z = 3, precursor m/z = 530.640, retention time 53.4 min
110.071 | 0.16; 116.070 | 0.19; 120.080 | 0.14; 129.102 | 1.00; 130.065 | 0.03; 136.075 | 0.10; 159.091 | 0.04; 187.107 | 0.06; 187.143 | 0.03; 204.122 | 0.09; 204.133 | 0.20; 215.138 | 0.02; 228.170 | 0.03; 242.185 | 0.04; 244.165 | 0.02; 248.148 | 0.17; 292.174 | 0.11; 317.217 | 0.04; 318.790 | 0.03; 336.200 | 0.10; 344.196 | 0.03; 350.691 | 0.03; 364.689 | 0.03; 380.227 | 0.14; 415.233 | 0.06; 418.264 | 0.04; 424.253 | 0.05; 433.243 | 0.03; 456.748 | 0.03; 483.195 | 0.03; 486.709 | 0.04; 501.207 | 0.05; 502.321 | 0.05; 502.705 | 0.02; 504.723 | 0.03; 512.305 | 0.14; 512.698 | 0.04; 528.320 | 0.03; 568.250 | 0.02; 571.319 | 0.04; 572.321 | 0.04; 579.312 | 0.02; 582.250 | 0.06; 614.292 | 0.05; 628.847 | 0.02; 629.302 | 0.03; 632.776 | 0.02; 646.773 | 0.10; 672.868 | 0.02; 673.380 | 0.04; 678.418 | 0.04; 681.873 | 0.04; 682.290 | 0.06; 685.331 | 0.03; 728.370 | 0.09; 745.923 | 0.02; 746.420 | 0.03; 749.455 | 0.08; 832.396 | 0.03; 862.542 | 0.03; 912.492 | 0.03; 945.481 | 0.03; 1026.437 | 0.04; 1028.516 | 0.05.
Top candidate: VKEFSHIAFLTIKG
Confidence: 99%
PTMs: none
Theoretical neutral mass: 1588.8977 Da
Bonds covered: 8 of 13
Order not fixed by the main ion series: E3-H6, F9-L10, K13-G14
Peak labels:
110.071: imm(H)
120.080: imm(F)
187.107: y2-NH3
204.133: y2
228.170: b2
317.217: y3
364.689: b6++
418.264: y4
433.243: int. AFLT
456.748: b8++
501.207: int. EFSH
672.868: y12-H2O++
678.418: y6
681.873: y12++
728.370: b6
745.923: y13++
746.420: y13++ 13C
749.455: y7
862.542: y8
912.492: b8

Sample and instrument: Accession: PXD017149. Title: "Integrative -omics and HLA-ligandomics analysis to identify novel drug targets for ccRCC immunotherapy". The origin of the sample is Homo sapiens. HLA ligandomics of clear cell renal cell carcinoma tumors, paired non-tumor kidney tissue and benign tissues was used to find tumor-exclusive HLA-presented peptides. These were intersected with ccRCC-enriched pathway genes from transcriptomics to propose immunotherapy targets. Experimental condition: material: tumor tissue; clinical group: clear cell renal cell carcinoma; extract: HLA class II peptides (Tü39 and L243 immunoprecipitation). Enzyme: none (no digestion step). Acquisition: HCD on LTQ Orbitrap.